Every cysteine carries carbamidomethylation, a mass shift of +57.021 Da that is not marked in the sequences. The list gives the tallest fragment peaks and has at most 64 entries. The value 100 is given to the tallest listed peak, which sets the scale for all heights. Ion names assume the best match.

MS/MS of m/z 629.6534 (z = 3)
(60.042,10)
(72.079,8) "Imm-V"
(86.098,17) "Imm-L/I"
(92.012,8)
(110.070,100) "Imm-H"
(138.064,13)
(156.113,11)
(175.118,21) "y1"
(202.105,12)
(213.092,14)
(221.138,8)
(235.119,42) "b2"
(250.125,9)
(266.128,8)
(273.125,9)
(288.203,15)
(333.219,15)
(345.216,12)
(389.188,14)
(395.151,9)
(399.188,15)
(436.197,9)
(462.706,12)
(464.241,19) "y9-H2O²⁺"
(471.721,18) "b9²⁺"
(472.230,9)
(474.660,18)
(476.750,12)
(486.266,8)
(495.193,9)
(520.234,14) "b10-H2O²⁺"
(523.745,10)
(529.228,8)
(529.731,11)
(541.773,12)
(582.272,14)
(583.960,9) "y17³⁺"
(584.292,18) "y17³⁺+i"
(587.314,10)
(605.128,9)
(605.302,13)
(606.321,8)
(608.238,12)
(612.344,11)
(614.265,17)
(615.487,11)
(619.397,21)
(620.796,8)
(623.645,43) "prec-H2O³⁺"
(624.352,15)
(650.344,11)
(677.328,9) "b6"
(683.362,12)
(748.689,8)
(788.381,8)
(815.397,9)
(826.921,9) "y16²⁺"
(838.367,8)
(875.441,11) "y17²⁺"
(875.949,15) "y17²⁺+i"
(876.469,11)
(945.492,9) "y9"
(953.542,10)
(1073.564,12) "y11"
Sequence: HPEELAHGAN(deam)SGLDIAVR
Estimated confidence: 40%

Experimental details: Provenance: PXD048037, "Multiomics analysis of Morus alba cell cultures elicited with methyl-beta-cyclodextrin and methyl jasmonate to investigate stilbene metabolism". The biological material was derived from Morus alba. Sample details: material: suspension culture cells; extract: total protein, phenol extraction, tryptic digest. Protein cleavage by trypsin. Recorded with CID fragmentation (instrument: 6550 iFunnel Q-TOF LC/MS).